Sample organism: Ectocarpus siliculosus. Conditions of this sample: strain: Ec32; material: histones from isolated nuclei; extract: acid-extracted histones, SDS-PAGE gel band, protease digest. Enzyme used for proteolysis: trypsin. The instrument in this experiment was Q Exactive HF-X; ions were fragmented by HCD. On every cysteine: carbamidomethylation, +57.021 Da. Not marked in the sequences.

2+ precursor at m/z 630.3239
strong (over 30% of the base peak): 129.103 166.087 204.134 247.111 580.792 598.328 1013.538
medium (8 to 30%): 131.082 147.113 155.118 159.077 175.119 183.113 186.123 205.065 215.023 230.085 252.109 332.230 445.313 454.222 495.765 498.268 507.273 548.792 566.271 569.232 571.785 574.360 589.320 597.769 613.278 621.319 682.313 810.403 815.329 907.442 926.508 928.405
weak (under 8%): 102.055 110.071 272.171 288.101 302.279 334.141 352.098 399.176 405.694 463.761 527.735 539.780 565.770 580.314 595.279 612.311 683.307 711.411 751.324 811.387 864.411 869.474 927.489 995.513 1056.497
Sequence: VM(ox)SGGTHELKGK, probability 0.99
Theoretical neutral mass: 1258.6340 Da | Precursor error: -0.6 ppm | Explained intensity: 54% | Backbone bonds with an ion: 10 of 11 | Neutral mass: 1258.633 Da
Fragment matches: imm(E) (102.055), imm(H) (110.071), y1-H2O (129.103), y1 (147.113), b2-CH4SO (183.113), y2-H2O (186.123), y2 (204.134), b2 (247.111), y3 (332.230), b3 (334.141), y4 (445.313), y9^2+ (463.761), y10-H2O^2+ (498.268), y10^2+ (507.273), y11-CH4SO^2+ (548.792), y11-H2O^2+ (571.785), y5 (574.360), y11^2+ (580.792), precursor-CH4SO^2+ (598.328), precursor-H2O^2+ (621.319), y6 (711.411), b8 (815.329), y8 (869.474), y9 (926.508), y10-H2O (995.513), y10 (1013.538)